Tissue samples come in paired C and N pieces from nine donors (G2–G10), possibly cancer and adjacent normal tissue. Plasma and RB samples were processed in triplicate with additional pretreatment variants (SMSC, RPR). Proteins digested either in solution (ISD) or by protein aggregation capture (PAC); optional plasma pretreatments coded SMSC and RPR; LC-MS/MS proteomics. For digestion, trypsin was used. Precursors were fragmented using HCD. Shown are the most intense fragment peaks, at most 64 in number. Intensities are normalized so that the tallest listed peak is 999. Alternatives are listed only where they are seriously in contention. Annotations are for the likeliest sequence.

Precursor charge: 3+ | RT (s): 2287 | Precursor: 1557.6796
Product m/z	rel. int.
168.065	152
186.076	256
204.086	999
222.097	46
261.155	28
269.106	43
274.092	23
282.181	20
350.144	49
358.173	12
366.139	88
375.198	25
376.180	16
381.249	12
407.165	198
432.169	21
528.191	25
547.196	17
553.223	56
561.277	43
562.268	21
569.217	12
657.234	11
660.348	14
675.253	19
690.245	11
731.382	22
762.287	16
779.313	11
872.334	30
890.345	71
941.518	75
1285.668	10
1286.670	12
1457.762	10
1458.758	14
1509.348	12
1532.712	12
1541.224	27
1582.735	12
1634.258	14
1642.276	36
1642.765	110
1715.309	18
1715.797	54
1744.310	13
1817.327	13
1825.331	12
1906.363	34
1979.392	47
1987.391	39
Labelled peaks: none
Candidate sequences: unassigned
Measured neutral mass: 4670.017 Da